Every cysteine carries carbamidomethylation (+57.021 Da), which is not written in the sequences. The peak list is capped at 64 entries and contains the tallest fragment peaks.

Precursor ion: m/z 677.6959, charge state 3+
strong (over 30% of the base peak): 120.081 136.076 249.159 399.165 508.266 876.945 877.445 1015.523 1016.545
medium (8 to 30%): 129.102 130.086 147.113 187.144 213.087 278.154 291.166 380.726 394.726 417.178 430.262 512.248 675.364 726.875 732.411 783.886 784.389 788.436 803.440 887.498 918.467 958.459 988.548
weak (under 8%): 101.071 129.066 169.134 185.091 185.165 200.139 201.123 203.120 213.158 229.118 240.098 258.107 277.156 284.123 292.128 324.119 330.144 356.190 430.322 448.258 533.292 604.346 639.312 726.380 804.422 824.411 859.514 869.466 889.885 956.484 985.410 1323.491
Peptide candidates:
  FGSQRVLVEPDAGAGVAVMK - 0.99
Mods: none
Calculated monoisotopic mass: 2030.0619 Da
Precursor mass error: +2.0 ppm
Intensity explained: 42%
Taxon: Homo sapiens
Order not shown by the fragments: F1-S3, Q4-V6, G13-A14, G15-V16, A17-V18
Ion assignments:
mz,ion
1016.55,b9
508.27,y11²⁺
120.08,Imm-F
1015.52,y11
147.11,y1
732.41,y8
784.39,b16-NH3²⁺ iso1
887.50,b8
788.44,b7
278.15,y2
129.10,y1-H2O
783.89,b16-NH3²⁺
803.44,y9
675.36,b6
918.47,y10
130.09,y1-NH3
394.73,b7²⁺
604.35,y6
448.26,y4
859.51,a8
284.12,internal-PDA
292.13,b3
101.07,Imm-Q

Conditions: Origin (species): Homo sapiens. Sample details: material: colorectal tissue, microdissected cells (FFPE); clinical group: normal mucosa. Protein digestion was performed with trypsin. Ion dissociation was performed by HCD.